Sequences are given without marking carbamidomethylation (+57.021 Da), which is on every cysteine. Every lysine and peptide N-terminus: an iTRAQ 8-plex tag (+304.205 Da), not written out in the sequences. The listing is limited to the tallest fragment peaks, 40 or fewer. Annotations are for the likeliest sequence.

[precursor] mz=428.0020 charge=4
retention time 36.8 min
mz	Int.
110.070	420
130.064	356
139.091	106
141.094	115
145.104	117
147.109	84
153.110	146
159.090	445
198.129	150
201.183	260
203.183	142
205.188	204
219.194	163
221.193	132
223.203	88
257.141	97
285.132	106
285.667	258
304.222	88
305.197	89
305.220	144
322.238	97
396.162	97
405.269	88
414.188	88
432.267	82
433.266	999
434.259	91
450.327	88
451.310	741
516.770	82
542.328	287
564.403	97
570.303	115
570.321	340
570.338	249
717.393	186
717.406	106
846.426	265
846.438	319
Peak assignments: y1+ = 451.31 | y2+ = 564.40 | b1+ = 433.27 | b2+ = 570.34 | b2++ = 285.67 | b3+ = 717.39 | b4+ = 846.44 | b5++ = 516.77 | a1+ = 405.27 | a2+ = 542.33 | int HF-CO = 257.14 | int HF = 285.13 | imm(H) = 110.07 | imm(W) = 159.09
Candidate: QHFEWLIK, probability 99%
Modified residues: only the fixed ones | Elemental formula: C68[13C]14H125N19[15N]2O18 | Calculated monoisotopic mass: 1707.9922 Da | Mass error: -7.8 ppm | Bonds covered: 7 of 7 | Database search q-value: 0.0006 | Organism: Felis catus | Observed mass: 1707.979 Da

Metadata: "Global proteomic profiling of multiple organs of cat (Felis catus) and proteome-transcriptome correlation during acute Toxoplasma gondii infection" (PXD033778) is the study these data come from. Sample from Felis catus. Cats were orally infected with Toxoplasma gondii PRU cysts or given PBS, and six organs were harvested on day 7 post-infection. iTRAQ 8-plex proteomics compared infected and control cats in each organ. The sample: time: 7 days post-infection. Protein cleavage by trypsin. Acquisition was done on TripleTOF 5600.